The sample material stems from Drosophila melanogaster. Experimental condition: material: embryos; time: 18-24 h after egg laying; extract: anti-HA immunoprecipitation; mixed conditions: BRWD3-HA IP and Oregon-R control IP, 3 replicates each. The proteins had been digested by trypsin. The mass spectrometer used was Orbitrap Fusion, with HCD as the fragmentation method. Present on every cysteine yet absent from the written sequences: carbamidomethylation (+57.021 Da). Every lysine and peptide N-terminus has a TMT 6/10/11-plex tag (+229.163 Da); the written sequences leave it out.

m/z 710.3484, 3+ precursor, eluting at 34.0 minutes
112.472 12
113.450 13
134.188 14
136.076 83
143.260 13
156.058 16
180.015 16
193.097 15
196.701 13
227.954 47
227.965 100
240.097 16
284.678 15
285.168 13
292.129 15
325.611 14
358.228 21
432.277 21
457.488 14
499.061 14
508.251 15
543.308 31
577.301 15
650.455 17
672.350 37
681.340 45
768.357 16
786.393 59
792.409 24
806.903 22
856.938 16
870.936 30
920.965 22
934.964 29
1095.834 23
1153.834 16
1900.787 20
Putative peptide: QGQEGGYQQRPPGQQQGG
Assignment confidence: 0.90
Formula: C85[13C]4H138N29[15N]O31; Monoisotopic mass: 2128.0249 Da; Error: -0.7 ppm; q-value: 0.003; Residues whose order the peaks leave open: G2-Q3, Y7-R10, P11-G13, Q16-G18
Peak labels: {"imm. Y": 136.076, "QR internal": 285.168, "YQ internal": 292.129, "b1": 358.228, "PPGQQ internal": 508.251, "b3": 543.308, "b4": 672.350, "b10^2": 681.340, "y8": 768.357, "b6": 786.393, "b13^2": 806.903, "b14^2": 870.936, "b15^2": 934.964}